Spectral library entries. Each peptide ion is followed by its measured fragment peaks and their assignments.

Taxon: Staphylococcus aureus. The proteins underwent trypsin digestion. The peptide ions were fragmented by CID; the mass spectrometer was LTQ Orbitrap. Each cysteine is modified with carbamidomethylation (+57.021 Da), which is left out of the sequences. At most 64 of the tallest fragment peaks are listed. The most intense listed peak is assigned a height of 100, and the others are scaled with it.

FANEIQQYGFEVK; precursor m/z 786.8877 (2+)
246.181 ... 4.1 <y2>
357.177 ... 6.2 <int NEI>
357.213 ... 5.0 <y3-H2O>
375.224 ... 7.1 <y3>
462.199 ... 12.0 <b4>
522.292 ... 8.6 <y4>
530.262 ... 5.4
540.247 ... 4.2
547.288 ... 7.2 <y9-H2O^2+>
558.258 ... 7.4 <b5-NH3>
575.283 ... 22.1 <b5>
579.314 ... 33.6 <y5>
611.279 ... 6.8
677.837 ... 5.3 <y11^2+>
678.337 ... 27.3
687.305 ... 5.4
703.340 ... 9.4 <b6>
704.813 ... 6.9
742.378 ... 24.6 <y6>
743.381 ... 30.7
747.382 ... 4.6
749.762 ... 3.9
749.962 ... 6.2
750.160 ... 7.0
750.359 ... 8.1
769.864 ... 4.9
770.135 ... 4.0
770.361 ... 5.6
776.009 ... 4.8
778.380 ... 14.5 <prec-NH3^2+>
778.877 ... 40.3
814.375 ... 6.2 <b7-NH3>
815.377 ... 6.6
831.401 ... 8.8 <b7>
832.403 ... 10.7
853.413 ... 4.2 <y7-NH3>
854.416 ... 5.3
870.437 ... 22.2 <y7>
871.439 ... 34.4
948.541 ... 35.4
977.439 ... 8.6 <b8-NH3>
978.443 ... 12.5
981.474 ... 11.3 <y8-NH3>
982.473 ... 17.2
994.466 ... 9.4 <b8>
995.467 ... 16.6
998.495 ... 46.1 <y8>
999.499 ... 100.0
1035.462 ... 4.5
1051.486 ... 5.2 <b9>
1052.489 ... 8.8
1061.628 ... 5.0
1091.536 ... 5.5
1111.579 ... 16.5 <y9>
1112.582 ... 42.3
1119.579 ... 4.9
1182.532 ... 5.4
1199.557 ... 20.6
1241.624 ... 9.8
1328.602 ... 19.4
1355.665 ... 6.0
1410.649 ... 6.8
1427.669 ... 27.0
1429.695 ... 4.3
Estimated confidence: high, 99%

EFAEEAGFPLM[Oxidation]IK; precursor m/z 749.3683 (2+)
210.025 ... 4.2
260.197 ... 1.6 <y2>
302.150 ... 1.5 <int GFP>
312.021 ... 2.1
312.119 ... 1.3 <int AEE-H2O>
330.129 ... 4.5 <int AEE>
330.146 ... 1.3 <b3-H2O>
348.156 ... 1.5 <b3>
370.027 ... 3.7
387.054 ... 28.8
401.166 ... 1.3 <int AEEA>
407.232 ... 4.6 <y3>
459.188 ... 5.5 <b4-H2O>
477.198 ... 3.8 <b4>
507.079 ... 1.2
516.209 ... 1.3
522.024 ... 5.6
523.056 ... 1.2
530.222 ... 1.6
539.050 ... 3.3
553.371 ... 3.4 <y5-CH4SO>
570.220 ... 2.1
579.243 ... 1.4
588.231 ... 7.9 <b5-H2O>
606.241 ... 5.5 <b5>
611.314 ... 2.2 <y11^2+>
617.369 ... 100.0 <y5>
641.257 ... 4.1
649.281 ... 2.1 <a6>
659.268 ... 9.2 <b6-H2O>
677.278 ... 15.4 <b6>
692.298 ... 2.7
698.279 ... 1.7
716.033 ... 1.3
716.289 ... 16.6 <b7-H2O>
717.369 ... 2.4 <prec-CH4SO^2+>
731.358 ... 3.4
731.987 ... 2.7
732.074 ... 3.1
733.058 ... 17.6
734.302 ... 9.5 <b7>
735.898 ... 1.3
737.735 ... 1.8
738.068 ... 1.8
740.366 ... 2.1 <prec-H2O^2+>
758.415 ... 2.9
764.438 ... 18.5 <y6>
821.459 ... 65.5 <y7>
835.362 ... 1.5
836.353 ... 1.6
845.346 ... 1.4
853.373 ... 3.0 <a8>
863.357 ... 14.7 <b8-H2O>
881.368 ... 40.4 <b8>
892.496 ... 34.1 <y8>
901.518 ... 5.6
1016.541 ... 1.6
1021.539 ... 19.8 <y9>
1091.505 ... 3.4 <b10>
1150.581 ... 8.3 <y10>
1221.618 ... 5.9 <y11>
1238.541 ... 4.0 <b11>
1351.626 ... 5.4 <b12>
1382.700 ... 1.6
Estimated confidence: high, 99%

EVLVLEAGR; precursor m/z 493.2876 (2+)
178.053 ... 1.1
183.113 ... 1.6
201.123 ... 3.0 <a2>
211.108 ... 1.9 <b2-H2O>
229.118 ... 4.7 <b2>
232.140 ... 6.3 <y2>
264.159 ... 1.3
278.150 ... 1.3
282.170 ... 3.0
303.178 ... 16.7 <y3>
324.192 ... 9.3 <b3-H2O>
342.203 ... 6.9 <b3>
352.692 ... 2.5
379.232 ... 4.6 <y7^2+>
395.265 ... 14.8
400.687 ... 1.2
413.276 ... 1.7 <a4>
422.718 ... 1.9
423.260 ... 52.2 <b4-H2O>
432.220 ... 34.5 <y4>
441.271 ... 11.1 <b4>
457.185 ... 1.3
457.228 ... 14.4
459.061 ... 1.0
470.241 ... 1.1
475.087 ... 1.7
475.193 ... 7.7
476.090 ... 4.1
478.750 ... 4.4
483.742 ... 3.8
484.282 ... 11.7 <prec-H2O^2+>
536.345 ... 19.7 <b5-H2O>
545.305 ... 100.0 <y5>
550.513 ... 5.4
550.763 ... 6.1
554.355 ... 6.1 <b5>
586.604 ... 1.8
586.776 ... 1.2
586.937 ... 1.5
587.027 ... 1.3
587.274 ... 1.4
591.279 ... 4.7
591.530 ... 6.7
591.780 ... 4.8
600.641 ... 1.0
644.373 ... 16.4 <y6>
665.387 ... 10.4 <b6-H2O>
683.396 ... 2.4 <b6>
690.318 ... 1.6
736.425 ... 3.4 <b7-H2O>
754.433 ... 2.5 <b7>
757.457 ... 19.3 <y7>
799.361 ... 1.3
800.365 ... 8.1
803.416 ... 1.1
871.404 ... 2.0
913.450 ... 2.4
Estimated confidence: high, 99%

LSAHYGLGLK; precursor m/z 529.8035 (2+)
149.675 ... 3.3
174.390 ... 1.5
178.337 ... 2.3
183.112 ... 2.8 <b2-H2O>
201.124 ... 2.0 <b2>
204.395 ... 1.6
209.103 ... 3.9 <int AH>
210.025 ... 3.0
215.139 ... 4.8
243.134 ... 8.1
254.150 ... 4.3 <b3-H2O>
288.203 ... 8.4
311.530 ... 1.9
317.218 ... 7.2 <y3>
327.845 ... 1.9
371.894 ... 1.9
381.225 ... 6.3 <a4>
394.227 ... 50.6 <y7^2+>
402.018 ... 2.5
409.220 ... 14.9 <b4>
412.228 ... 5.2
420.028 ... 3.7
429.745 ... 80.5 <y8^2+>
443.255 ... 2.1
446.262 ... 3.7
464.256 ... 3.4 <y9-H2O^2+>
469.249 ... 4.6
473.262 ... 70.8 <y9^2+>
475.985 ... 4.8
478.254 ... 19.7
487.324 ... 27.4 <y5>
488.213 ... 1.8
491.957 ... 1.9
497.280 ... 2.6
503.278 ... 3.9
503.771 ... 2.2
511.035 ... 2.5
511.793 ... 4.1
512.019 ... 25.4
512.098 ... 2.7
512.282 ... 11.2
520.798 ... 100.0 <prec-H2O^2+>
521.234 ... 3.7
544.285 ... 3.3 <a5>
572.283 ... 13.5 <b5>
576.274 ... 2.7
582.110 ... 2.5
629.305 ... 2.7 <b6>
650.388 ... 56.3 <y6>
659.370 ... 3.1
727.348 ... 14.0
727.850 ... 16.5
742.388 ... 6.5 <b7>
760.421 ... 2.6
787.446 ... 27.4 <y7>
796.337 ... 3.1
799.413 ... 12.6 <b8>
817.441 ... 50.9
858.483 ... 27.8 <y8>
884.501 ... 2.0 <a9>
912.494 ... 23.8 <b9>
930.509 ... 3.4
945.515 ... 8.7 <y9>
946.502 ... 4.4
Estimated confidence: high, 99%

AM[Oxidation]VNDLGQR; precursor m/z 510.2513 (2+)
168.266 ... 2.3
171.356 ... 2.5
177.901 ... 2.6
178.323 ... 13.6
192.375 ... 2.5
198.805 ... 2.4
201.772 ... 2.9
202.053 ... 2.5
210.025 ... 3.1
219.080 ... 10.6 <b2>
243.727 ... 3.0
260.671 ... 2.5
318.149 ... 6.5 <b3>
344.194 ... 3.1
360.199 ... 10.4 <y3>
432.190 ... 3.4 <b4>
437.053 ... 4.0
442.527 ... 7.6
442.862 ... 8.0
443.193 ... 5.2
458.237 ... 7.1
462.081 ... 3.1
473.223 ... 5.5
473.284 ... 10.6 <y4>
474.732 ... 6.9 <y8^2+>
475.001 ... 100.0
478.252 ... 15.2 <prec-CH4SO^2+>
486.762 ... 8.0
487.271 ... 3.1
492.104 ... 6.4
492.223 ... 12.2
492.732 ... 5.7
493.025 ... 7.4
493.090 ... 8.5
493.173 ... 4.4
494.489 ... 3.8
495.873 ... 3.6
500.758 ... 9.7
501.144 ... 4.6
501.246 ... 12.8 <prec-H2O^2+>
501.743 ... 15.6 <prec-NH3^2+>
516.620 ... 2.8
543.260 ... 3.7
547.219 ... 4.5 <b5>
561.269 ... 3.5
584.613 ... 3.2
588.308 ... 3.8 <y5>
618.321 ... 2.9
628.341 ... 4.5
635.018 ... 3.0
646.269 ... 3.1
654.828 ... 3.5
655.277 ... 3.8
659.331 ... 3.4
663.287 ... 10.2
663.788 ... 12.7
664.282 ... 16.9
674.840 ... 3.5
698.839 ... 14.0
702.354 ... 21.8 <y6>
771.352 ... 5.4
801.422 ... 34.1 <y7>
804.389 ... 3.9
836.589 ... 3.3
Estimated confidence: high, 99%